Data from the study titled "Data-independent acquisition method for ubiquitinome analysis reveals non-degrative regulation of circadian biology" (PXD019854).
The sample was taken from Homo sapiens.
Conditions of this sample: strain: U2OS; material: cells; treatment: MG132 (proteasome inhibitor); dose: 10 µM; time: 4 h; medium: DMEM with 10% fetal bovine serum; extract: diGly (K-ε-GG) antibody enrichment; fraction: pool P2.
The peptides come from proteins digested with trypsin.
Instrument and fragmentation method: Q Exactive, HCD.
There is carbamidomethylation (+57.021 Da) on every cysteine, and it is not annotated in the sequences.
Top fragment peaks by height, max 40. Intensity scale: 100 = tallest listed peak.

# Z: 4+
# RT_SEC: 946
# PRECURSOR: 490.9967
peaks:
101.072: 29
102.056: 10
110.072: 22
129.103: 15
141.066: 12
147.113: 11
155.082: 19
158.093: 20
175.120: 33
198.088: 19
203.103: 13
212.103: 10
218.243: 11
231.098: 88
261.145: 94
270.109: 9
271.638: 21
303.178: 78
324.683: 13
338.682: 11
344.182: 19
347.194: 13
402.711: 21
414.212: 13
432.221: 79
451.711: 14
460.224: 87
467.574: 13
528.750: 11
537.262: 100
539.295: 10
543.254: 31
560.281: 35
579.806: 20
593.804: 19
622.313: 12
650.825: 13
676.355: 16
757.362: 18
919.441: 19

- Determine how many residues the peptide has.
  Residues: 18.

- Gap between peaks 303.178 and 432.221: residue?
  That is a gap of 129.043, so it matches glutamate (E) (residue mass 129.043).

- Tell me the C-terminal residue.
  Arginine [R].

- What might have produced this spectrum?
  PK[+114.0429]AQHQDPGLGGTQEGAR
Conf.: 0.99

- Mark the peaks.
  101.072 → immonium Q
102.056 → immonium E
110.072 → immonium H
155.082 → int. PG
158.093 → y_1-NH3
175.120 → y_1
261.145 → b_4-H2O++
270.109 → int. DPG
271.638 → y_5-H2O++
303.178 → y_3
338.682 → b_5++
402.711 → b_6++
414.212 → y_4-H2O
432.221 → y_4
451.711 → b_7-NH3++
460.224 → b_7++
528.750 → b_9-NH3++
537.262 → b_9++
539.295 → b_4
543.254 → y_5-NH3
560.281 → y_5
593.804 → b_10++
622.313 → b_11++
650.825 → b_12++
676.355 → b_5
757.362 → y_8-H2O
919.441 → b_7